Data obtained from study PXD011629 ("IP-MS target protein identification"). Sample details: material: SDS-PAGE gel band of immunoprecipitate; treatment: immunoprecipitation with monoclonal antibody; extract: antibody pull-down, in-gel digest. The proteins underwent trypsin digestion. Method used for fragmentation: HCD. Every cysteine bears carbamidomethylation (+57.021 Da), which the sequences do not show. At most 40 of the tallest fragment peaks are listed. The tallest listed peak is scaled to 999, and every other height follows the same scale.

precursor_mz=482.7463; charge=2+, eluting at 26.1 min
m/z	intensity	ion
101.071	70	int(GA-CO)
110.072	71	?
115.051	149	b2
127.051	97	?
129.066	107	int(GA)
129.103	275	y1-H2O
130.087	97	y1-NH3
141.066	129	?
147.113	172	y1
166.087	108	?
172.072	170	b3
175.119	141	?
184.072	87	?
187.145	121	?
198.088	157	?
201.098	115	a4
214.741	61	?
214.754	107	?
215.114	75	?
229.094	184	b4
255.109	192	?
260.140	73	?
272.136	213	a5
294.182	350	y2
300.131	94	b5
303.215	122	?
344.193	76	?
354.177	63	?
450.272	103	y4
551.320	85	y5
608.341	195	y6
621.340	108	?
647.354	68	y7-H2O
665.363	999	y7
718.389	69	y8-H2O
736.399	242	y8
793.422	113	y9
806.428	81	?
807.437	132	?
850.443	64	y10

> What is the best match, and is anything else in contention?
GGGGAGGTGVFK
Conf.: 99%

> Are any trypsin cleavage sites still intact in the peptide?
Missed cleavages: none.

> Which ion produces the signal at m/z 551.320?
The peak at m/z 551.320 is assigned to y5, which represents the last 5 residues (TGVFK), charge 1+.

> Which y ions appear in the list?
y1, y2, y4, y5, y6, y7, y8, y9 and y10.

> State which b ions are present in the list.
b2, b3, b4 and b5.